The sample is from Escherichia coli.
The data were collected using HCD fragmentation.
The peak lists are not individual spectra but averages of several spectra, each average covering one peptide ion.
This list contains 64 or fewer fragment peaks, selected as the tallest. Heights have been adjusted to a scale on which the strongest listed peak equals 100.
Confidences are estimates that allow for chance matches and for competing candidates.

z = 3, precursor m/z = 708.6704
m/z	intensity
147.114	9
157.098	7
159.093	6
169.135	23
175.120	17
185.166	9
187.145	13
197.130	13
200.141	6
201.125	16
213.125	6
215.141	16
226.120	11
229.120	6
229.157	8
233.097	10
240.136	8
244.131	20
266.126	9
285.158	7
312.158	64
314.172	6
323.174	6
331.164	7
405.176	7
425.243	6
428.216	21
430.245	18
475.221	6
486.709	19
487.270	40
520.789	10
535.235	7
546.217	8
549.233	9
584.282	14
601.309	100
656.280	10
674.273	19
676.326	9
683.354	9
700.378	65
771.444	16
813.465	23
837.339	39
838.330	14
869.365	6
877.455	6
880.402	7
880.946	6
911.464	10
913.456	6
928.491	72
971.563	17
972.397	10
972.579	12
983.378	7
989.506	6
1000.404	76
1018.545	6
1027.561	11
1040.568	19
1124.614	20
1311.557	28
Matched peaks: y1 = 175.120 | y4 = 430.245 | y5 = 487.270 | y6 = 601.309 | y7 = 700.378 | y8 = 813.465 | y9 = 928.491 | y10 = 1027.561 | y11 = 1124.614 | b4 = 546.217 | b5 = 674.273 | b6 = 837.339 | b7 = 1000.404 | b8++ = 549.233 | b10 = 1311.557 | b10++ = 656.280 | y6-NH3 = 584.282 | y7-NH3 = 683.354 | y9-NH3 = 911.464 | b7-NH3 = 983.378 | a7 = 972.397 | internal PV-CO = 169.135 | internal PV = 197.130 | internal DI-CO = 201.125 | internal DI = 229.120 | internal HQ = 266.126 | internal PVD = 312.158 | internal PVDI = 425.243 | internal YPVD = 475.221 | b6 isotope = 838.330
Hits: {"MNYHQYYPVDIVNGPGTR": "99%"}
PTMs: none | Chemical formula: C95H138N26O28S | Intensity explained: 69% | Backbone bonds with an ion: 12 of 17